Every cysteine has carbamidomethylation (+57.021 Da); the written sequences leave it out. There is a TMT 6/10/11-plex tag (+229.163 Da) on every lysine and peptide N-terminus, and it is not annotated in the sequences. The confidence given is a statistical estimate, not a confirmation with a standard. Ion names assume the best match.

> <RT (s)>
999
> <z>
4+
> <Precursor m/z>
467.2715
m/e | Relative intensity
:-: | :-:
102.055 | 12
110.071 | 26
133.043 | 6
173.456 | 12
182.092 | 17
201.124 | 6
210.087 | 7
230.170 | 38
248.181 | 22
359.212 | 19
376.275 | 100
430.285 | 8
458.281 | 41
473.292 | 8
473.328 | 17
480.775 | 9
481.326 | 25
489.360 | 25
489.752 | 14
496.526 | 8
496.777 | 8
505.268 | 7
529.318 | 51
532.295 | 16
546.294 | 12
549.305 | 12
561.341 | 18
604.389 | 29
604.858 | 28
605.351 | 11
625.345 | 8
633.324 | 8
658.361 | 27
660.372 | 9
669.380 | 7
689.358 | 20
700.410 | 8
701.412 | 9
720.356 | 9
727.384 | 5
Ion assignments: 102.055 (immonium E), 133.043 (immonium C(cam)), 230.170 (cleaved tag), 359.212 (b1+), 376.275 (y1+), 430.285 (a2+), 458.281 (b2+), 473.292 (internal-KD), 481.326 (y4++), 489.360 (y2+), 529.318 (b3+), 561.341 (y5++), 604.389 (y3+), 604.858 (y6++), 633.324 (internal-CKD), 658.361 (b4+), 660.372 (y7-H2O++), 669.380 (y7++), 689.358 (b8++), 720.356 (internal-SCKD), 727.384 (b5-H2O+)
Leading candidate: EVAESCKDIK
Assignment confidence: very high
Other candidates: nothing close
PTMs: only the fixed ones
Precursor error: +1.7 ppm
Matched intensity: 68%
Bond coverage: 9 of 9
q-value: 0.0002
Source protein: Isocitrate dehydrogenase [NAD] subunit alpha, mitochondrial (IDH3A, P50213)
Protein positions: 217-226
Taxon: Homo sapiens
Precursor neutral mass: 1865.057 Da

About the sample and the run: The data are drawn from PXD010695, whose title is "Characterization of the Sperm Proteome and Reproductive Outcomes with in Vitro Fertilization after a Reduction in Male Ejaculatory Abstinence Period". The origin of the sample is Homo sapiens. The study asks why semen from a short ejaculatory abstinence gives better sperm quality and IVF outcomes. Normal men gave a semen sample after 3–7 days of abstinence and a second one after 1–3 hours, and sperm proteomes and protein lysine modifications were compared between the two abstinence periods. Sample details: material: sperm from semen; clinical group: normal. Cleavage enzyme: trypsin. Setup: Orbitrap Fusion, HCD.